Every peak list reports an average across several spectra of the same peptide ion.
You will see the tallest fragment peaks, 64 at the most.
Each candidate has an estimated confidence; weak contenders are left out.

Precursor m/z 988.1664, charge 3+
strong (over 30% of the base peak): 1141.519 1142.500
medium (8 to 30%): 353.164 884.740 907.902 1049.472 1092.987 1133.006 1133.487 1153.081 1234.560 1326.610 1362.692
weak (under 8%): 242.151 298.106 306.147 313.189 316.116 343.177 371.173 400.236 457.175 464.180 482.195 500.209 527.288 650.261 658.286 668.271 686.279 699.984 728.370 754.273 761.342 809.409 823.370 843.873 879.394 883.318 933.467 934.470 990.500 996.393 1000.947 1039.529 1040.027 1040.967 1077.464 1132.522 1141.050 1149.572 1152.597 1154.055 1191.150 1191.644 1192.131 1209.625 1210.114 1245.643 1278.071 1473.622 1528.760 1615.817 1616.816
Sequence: LQAYALPEPHDIPQNKVDWAFEPQR
Confidence: uncertain
Ion assignments:
| m/z | ion |
|---|---|
| 400.236 | y3 |
| 933.467 | y7 |
| 990.500 | y16 2+ |
| 242.151 | b2 |
| 313.189 | b3 |

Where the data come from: The sample was obtained from Escherichia coli. Precursor fragmentation: HCD.